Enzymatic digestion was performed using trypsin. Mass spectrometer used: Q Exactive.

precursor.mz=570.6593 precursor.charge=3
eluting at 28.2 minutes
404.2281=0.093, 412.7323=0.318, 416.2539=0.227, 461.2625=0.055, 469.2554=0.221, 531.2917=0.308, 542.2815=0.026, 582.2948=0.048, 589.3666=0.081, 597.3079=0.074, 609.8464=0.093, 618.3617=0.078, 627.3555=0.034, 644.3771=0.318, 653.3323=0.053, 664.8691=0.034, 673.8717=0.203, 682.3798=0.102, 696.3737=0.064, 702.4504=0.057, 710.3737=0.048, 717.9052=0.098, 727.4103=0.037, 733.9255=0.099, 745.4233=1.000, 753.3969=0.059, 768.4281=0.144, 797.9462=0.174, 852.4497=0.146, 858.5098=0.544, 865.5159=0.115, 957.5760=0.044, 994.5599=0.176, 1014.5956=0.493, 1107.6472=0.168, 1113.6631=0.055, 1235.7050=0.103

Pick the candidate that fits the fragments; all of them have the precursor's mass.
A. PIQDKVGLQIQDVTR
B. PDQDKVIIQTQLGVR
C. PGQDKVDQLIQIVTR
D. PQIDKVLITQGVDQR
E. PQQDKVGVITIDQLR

E.

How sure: 0.99
Annotation: 531.2917 (y4), 597.3079 (b5), 627.3555 (y5-NH3), 644.3771 (y5), 696.3737 (b6), 727.4103 (y6-H2O), 733.9255 (y13-H2O^2), 745.4233 (y6), 753.3969 (b7), 768.4281 (b14^2), 797.9462 (y14-H2O^2), 852.4497 (b8), 858.5098 (y7), 957.5760 (y8), 1014.5956 (y9), 1113.6631 (y10)